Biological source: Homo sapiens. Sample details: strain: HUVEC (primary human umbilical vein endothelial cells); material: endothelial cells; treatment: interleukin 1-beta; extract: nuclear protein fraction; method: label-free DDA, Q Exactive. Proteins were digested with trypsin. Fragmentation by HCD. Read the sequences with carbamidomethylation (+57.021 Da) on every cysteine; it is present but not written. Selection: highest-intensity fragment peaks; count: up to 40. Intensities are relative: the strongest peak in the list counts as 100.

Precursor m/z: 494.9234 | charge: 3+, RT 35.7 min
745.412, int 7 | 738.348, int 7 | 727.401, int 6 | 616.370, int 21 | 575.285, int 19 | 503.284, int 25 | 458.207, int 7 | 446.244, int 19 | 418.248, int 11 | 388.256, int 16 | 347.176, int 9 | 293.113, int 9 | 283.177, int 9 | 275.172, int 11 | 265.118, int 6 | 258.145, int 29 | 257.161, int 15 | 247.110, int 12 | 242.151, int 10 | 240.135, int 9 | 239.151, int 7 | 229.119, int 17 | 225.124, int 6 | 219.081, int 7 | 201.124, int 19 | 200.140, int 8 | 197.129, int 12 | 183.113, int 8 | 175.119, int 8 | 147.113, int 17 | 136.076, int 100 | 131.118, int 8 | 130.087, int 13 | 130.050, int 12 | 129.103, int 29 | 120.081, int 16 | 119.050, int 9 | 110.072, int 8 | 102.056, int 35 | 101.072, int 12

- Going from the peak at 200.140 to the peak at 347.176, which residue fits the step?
  The match is methionine (M) with oxidation: gap 147.036, residue mass 147.035.

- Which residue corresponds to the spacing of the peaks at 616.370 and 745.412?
  The gap amounts to 129.042; the matching residue is glutamate (E) at residue mass 129.043.

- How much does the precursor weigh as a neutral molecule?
  That works out to 1481.748 Da: (m/z − 1.00728) × 3.

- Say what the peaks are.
  101.072 is Q immonium | 102.056 is E immonium | 129.103 is y(1)-H2O | 130.087 is y(1)-NH3 | 136.076 is Y immonium | 147.113 is y(1) | 183.113 is b(2)-NH3 | 200.140 is b(2) | 201.124 is internal VE-CO | 219.081 is internal AM(+15.99) | 229.119 is internal VE | 242.151 is internal LQ | 247.110 is internal M(+15.99)V | 257.161 is y(2)-H2O | 258.145 is y(2)-NH3 | 265.118 is internal EY-CO | 275.172 is y(2) | 283.177 is b(3)-CH4SO | 293.113 is internal EY | 347.176 is b(3) | 388.256 is y(3) | 418.248 is a(4) | 446.244 is b(4) | 503.284 is y(4) | 575.285 is b(5) | 616.370 is y(5) | 727.401 is y(6)-H2O | 738.348 is b(6) | 745.412 is y(6)

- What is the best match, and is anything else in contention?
  KAM(+15.99)VEYEIDLQK (confidence 99%)

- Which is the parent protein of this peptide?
  Poly [ADP-ribose] polymerase 1 (PARP1, P09874), residues 684 to 695.